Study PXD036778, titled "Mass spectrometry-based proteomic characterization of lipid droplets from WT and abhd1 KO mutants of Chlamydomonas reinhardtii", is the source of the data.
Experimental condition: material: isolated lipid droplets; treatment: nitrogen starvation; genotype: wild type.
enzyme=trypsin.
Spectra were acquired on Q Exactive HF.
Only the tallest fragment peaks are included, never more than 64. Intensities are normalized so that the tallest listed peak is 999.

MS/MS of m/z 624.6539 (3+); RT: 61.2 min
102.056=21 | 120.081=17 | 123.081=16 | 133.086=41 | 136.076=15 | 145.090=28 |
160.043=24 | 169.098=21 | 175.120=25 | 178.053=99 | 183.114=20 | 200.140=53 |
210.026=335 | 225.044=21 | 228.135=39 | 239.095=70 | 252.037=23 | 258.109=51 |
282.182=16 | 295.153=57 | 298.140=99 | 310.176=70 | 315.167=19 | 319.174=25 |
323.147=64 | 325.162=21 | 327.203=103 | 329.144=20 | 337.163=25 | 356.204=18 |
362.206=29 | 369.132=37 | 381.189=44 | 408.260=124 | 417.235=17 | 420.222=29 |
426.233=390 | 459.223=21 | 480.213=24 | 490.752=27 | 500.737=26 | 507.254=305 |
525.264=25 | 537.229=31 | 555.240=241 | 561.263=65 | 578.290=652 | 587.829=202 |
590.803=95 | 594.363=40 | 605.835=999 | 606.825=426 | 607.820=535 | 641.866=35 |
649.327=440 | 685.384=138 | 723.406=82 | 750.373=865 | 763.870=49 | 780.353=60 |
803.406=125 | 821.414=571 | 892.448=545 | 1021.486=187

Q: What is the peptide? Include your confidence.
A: QVVVPAEQEAATAASTSGR, firm, 99%

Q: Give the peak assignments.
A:
ion	m/z
y1	175.120
y3	319.174
y4	420.222
y5	507.254
y6	578.290
y7	649.327
y8	750.373
y9	821.414
y10	892.448
y11	1021.486
b2	228.135
b3	327.203
b6	594.363
b7	723.406
y6-NH3	561.263
y9-H2O	803.406
b3-NH3	310.176
b4-H2O	408.260
a2	200.140
int(PA)	169.098
int(EQ)	258.109
int(PAE)	298.140
int(AATA)	315.167
int(AEQ)	329.144
int(PAEQE)	555.240
E immonium	102.056

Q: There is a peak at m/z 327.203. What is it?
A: The m/z 327.203 peak is b3, meaning the first 3 residues (QVV), charge 1+.

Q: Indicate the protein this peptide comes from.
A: Serine aminopeptidase S33 domain-containing protein (CHLRE_17g718600v5, A0A2K3CQ50), residues 128 to 146.

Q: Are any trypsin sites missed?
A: No site was missed.

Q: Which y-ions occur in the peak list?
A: y1, y3, y4, y5, y6, y7, y8, y9, y10 and y11.